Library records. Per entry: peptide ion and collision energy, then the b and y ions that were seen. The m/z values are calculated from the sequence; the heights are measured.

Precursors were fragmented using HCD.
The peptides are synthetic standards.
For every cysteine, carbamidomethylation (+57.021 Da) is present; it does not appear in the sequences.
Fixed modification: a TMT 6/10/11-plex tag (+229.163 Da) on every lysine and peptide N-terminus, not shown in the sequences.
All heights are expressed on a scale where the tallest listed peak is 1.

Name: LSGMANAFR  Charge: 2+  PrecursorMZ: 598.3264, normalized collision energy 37
175.119	1.00 = y1
322.187	0.06 = y2
343.254	0.43 = b1
393.224	0.08 = y3
430.286	0.18 = b2
487.308	0.21 = b3
507.267	0.04 = y4
578.305	0.06 = y5
618.348	0.58 = b4
689.385	0.45 = b5
709.345	0.05 = y6
766.366	0.16 = y7
803.428	0.69 = b6
853.398	0.76 = y8
874.465	0.46 = b7
1021.534	0.23 = b8

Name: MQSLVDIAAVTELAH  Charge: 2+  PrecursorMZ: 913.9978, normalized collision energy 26
156.077	1.00 = y1
227.114	0.45 = y2
340.198	0.18 = y3
570.288	0.18 = y5
788.454	0.09 = b5
903.481	0.27 = b6
924.515	0.09 = y9
1016.565	0.09 = b7
1087.602	0.09 = b8
1158.639	0.18 = b9
1257.707	0.18 = b10
1600.882	0.09 = b13
1671.919	0.18 = b14

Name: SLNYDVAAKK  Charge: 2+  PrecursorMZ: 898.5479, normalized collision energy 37
317.202	0.56 = b1
376.276	0.87 = y1
430.286	0.44 = b2
487.842	0.31 = y5++
544.329	0.49 = b3
626.887	0.10 = y7++
707.393	0.21 = b4
710.914	0.07 = b9++
733.534	0.46 = y2
740.450	0.10 = y9++
804.571	0.40 = y3
822.419	1.00 = b5
875.608	0.44 = y4
921.488	0.28 = b6
974.676	0.51 = y5
992.525	0.29 = b7
1063.562	0.15 = b8
1089.703	0.26 = y6
1420.820	0.10 = b9

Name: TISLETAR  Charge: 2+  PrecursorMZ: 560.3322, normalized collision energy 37
175.119	1.00 = y1
246.156	0.10 = y2
331.218	0.35 = b1
347.204	0.43 = y3
444.302	0.22 = b2
476.246	0.05 = y4
531.334	0.63 = b3
589.330	0.07 = y5
644.418	0.52 = b4
676.362	0.32 = y6
773.461	0.86 = b5
789.446	0.28 = y7
874.508	0.29 = b6

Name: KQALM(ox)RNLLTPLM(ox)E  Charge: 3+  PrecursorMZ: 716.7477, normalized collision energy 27
148.060	0.24 = y1
295.096	0.47 = y2
505.233	0.65 = y4
606.280	0.18 = y5
715.439	0.12 = b8++
771.981	0.35 = b9++
822.505	1.00 = b10++
927.574	0.41 = b12++

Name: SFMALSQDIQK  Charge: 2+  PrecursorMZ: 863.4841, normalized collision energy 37
317.202	0.57 = b1
376.276	0.66 = y1
464.271	0.68 = b2
504.334	0.53 = y2
595.311	0.84 = b3
617.418	0.69 = y3
666.348	1.00 = b4
732.445	0.23 = y4
779.432	0.48 = b5
860.504	0.13 = y5
866.464	0.21 = b6
947.536	0.38 = y6
994.523	0.08 = b7
1060.620	0.17 = y7
1109.550	0.54 = b8
1131.657	0.16 = y8
1222.634	0.10 = b9
1262.698	0.08 = y9
1350.693	0.06 = b10
1409.766	0.05 = y10

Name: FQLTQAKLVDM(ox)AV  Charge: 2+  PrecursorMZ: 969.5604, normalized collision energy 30
336.159	0.01 = y3
377.239	0.10 = b1
505.297	0.11 = b2
618.381	0.08 = b3
638.395	0.12 = b7++
694.937	0.17 = b8++
719.429	0.05 = b4
744.471	0.33 = b9++
801.985	1.00 = b10++
847.488	0.05 = b5
875.502	0.13 = b11++
911.021	0.14 = b12++
918.525	0.05 = b6
1020.596	0.02 = y7
1091.633	0.02 = y8
1219.692	0.02 = y9
1275.782	0.01 = b7
1320.740	0.03 = y10
1388.867	0.01 = b8
1433.823	0.01 = y11

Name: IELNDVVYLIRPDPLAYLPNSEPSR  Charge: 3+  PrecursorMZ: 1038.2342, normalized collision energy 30
175.119	0.01 = y1
343.254	0.04 = b1
359.204	0.06 = y3
472.297	0.04 = b2
585.381	0.02 = b3
699.424	0.01 = b4
779.464	0.05 = b11++
786.374	0.02 = y7
814.451	0.06 = b5
885.504	1.00 = b13++
913.519	0.02 = b6
1012.588	0.03 = b7
1026.091	0.02 = b16++
1051.057	0.01 = y18++
1062.521	0.01 = y9
1100.592	0.01 = y19++
1107.622	0.03 = b17++
1133.559	0.01 = y10
1150.126	0.07 = y20++
1164.164	0.05 = b18++
1175.651	0.02 = b8
1207.639	0.01 = y21++
1264.661	0.03 = y22++
1288.735	0.01 = b9
1321.203	0.04 = y23++
1343.695	0.51 = y12
1377.749	0.07 = b22++
1385.724	0.05 = y24++
1469.792	0.01 = b24++
1555.775	0.03 = y14

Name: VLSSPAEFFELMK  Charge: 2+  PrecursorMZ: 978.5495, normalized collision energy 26
329.239	0.83 = b1
376.276	0.55 = y1
442.323	0.65 = b2
507.316	0.28 = y2
529.355	0.38 = b3
616.387	0.87 = b4
620.400	0.28 = y3
749.443	0.13 = y4
784.477	0.13 = b6
814.434	0.09 = y12++
896.511	0.12 = y5
913.519	0.25 = b7
1043.580	0.29 = y6
1060.588	0.13 = b8
1172.622	0.10 = y7
1207.656	0.11 = b9
1336.699	0.26 = b10
1340.712	1.00 = y9
1427.744	0.24 = y10
1449.783	0.28 = b11
1514.776	0.46 = y11
1580.823	0.29 = b12
1627.860	0.46 = y12